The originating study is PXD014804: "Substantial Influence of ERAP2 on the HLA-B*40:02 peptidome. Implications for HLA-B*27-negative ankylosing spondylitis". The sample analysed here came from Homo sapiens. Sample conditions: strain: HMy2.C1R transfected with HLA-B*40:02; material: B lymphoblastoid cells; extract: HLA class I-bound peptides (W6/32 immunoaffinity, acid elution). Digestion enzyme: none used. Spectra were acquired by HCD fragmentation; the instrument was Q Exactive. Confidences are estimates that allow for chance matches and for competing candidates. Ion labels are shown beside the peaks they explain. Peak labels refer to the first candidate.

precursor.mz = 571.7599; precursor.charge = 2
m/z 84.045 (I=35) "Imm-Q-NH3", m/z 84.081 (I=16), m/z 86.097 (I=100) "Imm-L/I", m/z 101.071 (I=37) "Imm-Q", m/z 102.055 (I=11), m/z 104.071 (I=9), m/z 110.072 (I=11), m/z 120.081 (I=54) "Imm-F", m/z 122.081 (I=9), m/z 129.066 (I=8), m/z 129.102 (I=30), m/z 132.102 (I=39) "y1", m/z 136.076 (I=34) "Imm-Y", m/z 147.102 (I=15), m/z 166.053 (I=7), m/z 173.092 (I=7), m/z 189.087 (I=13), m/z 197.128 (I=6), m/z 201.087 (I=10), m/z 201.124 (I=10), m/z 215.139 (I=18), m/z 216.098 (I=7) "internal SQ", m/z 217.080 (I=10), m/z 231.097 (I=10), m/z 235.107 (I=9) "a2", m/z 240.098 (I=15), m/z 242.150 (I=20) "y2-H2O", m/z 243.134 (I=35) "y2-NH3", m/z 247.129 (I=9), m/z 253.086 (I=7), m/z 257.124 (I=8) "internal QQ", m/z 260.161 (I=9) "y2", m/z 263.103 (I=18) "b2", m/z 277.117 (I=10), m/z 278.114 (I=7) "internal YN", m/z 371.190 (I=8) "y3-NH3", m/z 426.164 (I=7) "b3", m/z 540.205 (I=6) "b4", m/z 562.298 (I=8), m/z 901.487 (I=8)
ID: FDYNSQQQL
Chance of being right: 0.99
PTMs: none; Intensity explained: 63%; Measured neutral mass: 1141.505 Da